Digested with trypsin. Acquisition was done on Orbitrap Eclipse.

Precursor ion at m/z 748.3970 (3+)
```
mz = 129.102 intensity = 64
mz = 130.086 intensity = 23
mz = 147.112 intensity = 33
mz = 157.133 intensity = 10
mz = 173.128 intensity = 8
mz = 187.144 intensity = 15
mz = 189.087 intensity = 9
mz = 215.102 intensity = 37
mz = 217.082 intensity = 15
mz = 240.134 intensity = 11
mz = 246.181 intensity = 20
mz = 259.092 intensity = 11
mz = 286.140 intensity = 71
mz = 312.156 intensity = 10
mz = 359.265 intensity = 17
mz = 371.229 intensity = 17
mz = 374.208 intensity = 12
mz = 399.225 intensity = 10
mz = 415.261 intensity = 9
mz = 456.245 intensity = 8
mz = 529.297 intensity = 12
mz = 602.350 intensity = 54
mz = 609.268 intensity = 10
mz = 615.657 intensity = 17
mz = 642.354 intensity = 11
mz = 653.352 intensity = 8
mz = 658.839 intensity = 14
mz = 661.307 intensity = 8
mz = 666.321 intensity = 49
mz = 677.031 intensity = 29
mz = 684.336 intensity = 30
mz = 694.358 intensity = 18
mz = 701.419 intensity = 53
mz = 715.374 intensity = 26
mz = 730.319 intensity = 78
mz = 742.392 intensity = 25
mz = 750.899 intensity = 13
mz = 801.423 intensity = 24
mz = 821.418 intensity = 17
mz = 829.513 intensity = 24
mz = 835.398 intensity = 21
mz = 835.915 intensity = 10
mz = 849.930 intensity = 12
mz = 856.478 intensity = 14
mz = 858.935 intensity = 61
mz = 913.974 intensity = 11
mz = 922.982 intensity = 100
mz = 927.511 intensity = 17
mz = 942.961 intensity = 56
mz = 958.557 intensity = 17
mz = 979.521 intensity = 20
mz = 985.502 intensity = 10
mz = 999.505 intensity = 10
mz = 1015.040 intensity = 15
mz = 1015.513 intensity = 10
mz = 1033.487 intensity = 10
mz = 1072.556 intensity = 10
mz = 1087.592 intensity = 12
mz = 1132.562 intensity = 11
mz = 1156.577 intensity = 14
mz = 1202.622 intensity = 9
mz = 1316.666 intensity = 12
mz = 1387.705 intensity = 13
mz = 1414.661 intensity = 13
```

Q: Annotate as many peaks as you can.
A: 129.102: y(1)-H2O | 130.086: y(1)-NH3 | 147.112: y(1) | 189.087: DT-CO internal | 215.102: b(2) | 217.082: DT internal | 246.181: y(2) | 259.092: EE internal | 286.140: b(3) | 359.265: y(3) | 371.229: a(4) | 399.225: b(4) | 415.261: y(8)++ | 602.350: y(6) | 653.352: y(18)+++ | 658.839: y(12)++ | 677.031: y(19)+++ | 694.358: y(13)++ | 701.419: y(7) | 715.374: y(20)+++ | 742.392: precursor-H2O+++ | 750.899: y(14)++ | 801.423: y(15)++ | 821.418: b(15)++ | 829.513: y(8) | 849.930: b(16)++ | 856.478: b(8) | 858.935: y(16)++ | 913.974: y(17)-H2O++ | 922.982: y(17)++ | 927.511: b(9) | 942.961: b(18)++ | 958.557: y(9) | 979.521: y(18)++ | 999.505: b(19)++ | 1015.040: y(19)++ | 1072.556: y(20)++ | 1087.592: y(10) | 1156.577: b(11) | 1202.622: y(11) | 1316.666: y(12) | 1387.705: y(13) | 1414.661: b(13)

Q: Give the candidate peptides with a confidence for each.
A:
1. VDAIKDTLANDEEKVGADIVK (confidence 99%)